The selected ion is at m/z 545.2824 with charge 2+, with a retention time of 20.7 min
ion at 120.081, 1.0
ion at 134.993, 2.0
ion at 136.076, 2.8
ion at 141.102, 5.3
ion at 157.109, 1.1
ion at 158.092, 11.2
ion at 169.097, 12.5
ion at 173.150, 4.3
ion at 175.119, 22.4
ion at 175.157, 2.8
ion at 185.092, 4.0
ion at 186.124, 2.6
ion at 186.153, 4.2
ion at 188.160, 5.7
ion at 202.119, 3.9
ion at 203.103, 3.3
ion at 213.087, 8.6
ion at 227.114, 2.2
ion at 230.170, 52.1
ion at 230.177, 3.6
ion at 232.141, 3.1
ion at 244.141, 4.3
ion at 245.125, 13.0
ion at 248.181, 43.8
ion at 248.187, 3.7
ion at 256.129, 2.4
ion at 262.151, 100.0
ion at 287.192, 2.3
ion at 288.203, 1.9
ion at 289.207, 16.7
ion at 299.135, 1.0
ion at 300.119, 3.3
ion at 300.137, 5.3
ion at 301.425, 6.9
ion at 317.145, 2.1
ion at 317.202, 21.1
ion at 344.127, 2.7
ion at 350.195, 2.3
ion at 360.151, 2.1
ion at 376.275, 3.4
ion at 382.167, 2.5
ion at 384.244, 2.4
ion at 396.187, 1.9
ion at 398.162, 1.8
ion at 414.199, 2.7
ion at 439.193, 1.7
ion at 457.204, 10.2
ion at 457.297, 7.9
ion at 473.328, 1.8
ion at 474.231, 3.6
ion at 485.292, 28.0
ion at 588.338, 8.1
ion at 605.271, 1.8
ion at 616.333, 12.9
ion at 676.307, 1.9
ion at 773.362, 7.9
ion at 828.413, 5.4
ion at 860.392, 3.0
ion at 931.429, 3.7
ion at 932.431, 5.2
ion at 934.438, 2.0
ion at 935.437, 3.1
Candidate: (tmt)-SPAMPDSR (99%)
Calculated mass: 1088.5487 Da
Share of listed intensity explained: 72%
Bond coverage: 6 of 7
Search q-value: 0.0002
From protein: RIMS-binding protein 2 (Rimbp2, A0A571BDA2)
Protein positions: 998-1005
Measured neutral mass: 1088.550 Da
Residues the ladder does not order: P5-D6
Fragment ions: 262.151 y2, 230.170 whole tag, 485.292 b3, 175.119 y1, 317.202 b1, 289.207 a1, 245.125 y2-NH3, 616.333 b4, 169.097 internal PA, 158.092 y1-NH3, 457.204 y4-NH3, 213.087 internal PD, 588.338 a4, 457.297 a3, 773.362 y7, 828.413 b6, 300.137 internal PAM, 141.102 internal PA-CO, 244.141 y2-H2O, 185.092 internal PD-CO, 474.231 y4, 300.119 internal PDS, 344.127 internal MPD, 360.151 y3-NH3, 676.307 y6, 605.271 y5, 157.109 y1-H2O

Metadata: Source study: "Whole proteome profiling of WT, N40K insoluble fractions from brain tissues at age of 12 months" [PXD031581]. Derived from Mus musculus. For digestion, trypsin was used. Measured on Q Exactive HF (HCD).